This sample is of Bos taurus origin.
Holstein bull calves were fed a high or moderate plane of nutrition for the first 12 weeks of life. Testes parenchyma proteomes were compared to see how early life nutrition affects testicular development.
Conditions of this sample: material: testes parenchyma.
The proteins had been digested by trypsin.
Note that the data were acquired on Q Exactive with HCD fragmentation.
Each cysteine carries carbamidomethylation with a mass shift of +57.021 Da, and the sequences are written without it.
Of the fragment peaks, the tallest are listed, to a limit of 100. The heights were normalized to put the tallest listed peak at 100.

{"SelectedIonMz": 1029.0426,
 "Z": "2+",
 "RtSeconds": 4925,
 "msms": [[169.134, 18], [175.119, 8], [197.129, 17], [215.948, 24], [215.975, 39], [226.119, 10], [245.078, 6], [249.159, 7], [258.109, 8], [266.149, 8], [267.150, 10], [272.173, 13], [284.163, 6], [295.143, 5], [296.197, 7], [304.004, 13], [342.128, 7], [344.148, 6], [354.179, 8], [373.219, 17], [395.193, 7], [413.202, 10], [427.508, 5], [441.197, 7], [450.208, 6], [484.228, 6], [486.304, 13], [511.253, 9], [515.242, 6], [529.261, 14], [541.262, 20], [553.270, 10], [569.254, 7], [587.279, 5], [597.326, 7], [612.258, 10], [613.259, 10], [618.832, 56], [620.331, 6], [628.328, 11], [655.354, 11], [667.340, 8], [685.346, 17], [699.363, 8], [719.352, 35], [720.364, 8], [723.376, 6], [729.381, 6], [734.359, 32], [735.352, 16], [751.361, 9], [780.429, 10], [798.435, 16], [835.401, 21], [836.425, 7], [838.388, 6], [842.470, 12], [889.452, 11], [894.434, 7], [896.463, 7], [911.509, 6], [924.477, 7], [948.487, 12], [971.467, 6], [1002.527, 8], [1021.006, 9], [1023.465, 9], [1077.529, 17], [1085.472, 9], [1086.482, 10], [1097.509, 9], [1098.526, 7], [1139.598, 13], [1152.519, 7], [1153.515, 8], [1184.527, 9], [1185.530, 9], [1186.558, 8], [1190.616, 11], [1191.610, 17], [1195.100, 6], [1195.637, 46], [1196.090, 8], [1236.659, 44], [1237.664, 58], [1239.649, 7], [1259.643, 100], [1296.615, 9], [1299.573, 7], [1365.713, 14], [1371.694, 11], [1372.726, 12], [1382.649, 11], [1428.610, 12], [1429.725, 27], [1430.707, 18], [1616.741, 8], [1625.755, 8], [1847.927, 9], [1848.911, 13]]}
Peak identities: 1259.643 -> y13, 1195.637 -> y13-CH4SO, 719.352 -> y7, 1429.725 -> y15, 685.346 -> b8, 798.435 -> b9, 529.261 -> b6, 1372.726 -> y14, 889.452 -> y9, 655.354 -> y7-CH4SO, 628.328 -> b7, 780.429 -> b9-H2O, 511.253 -> b6-H2O, 1002.527 -> y10, 175.119 -> y1, 258.109 -> internal-P(+15.99)GS, 667.340 -> b8-H2O, 894.434 -> y19²⁺, 450.208 -> y4
Putative IDs: {"VGISGDVGLP(+15.99)GSLGLP(+15.99)GVAGM(+15.99)R": "low"}
Measured neutral mass: 2056.071 Da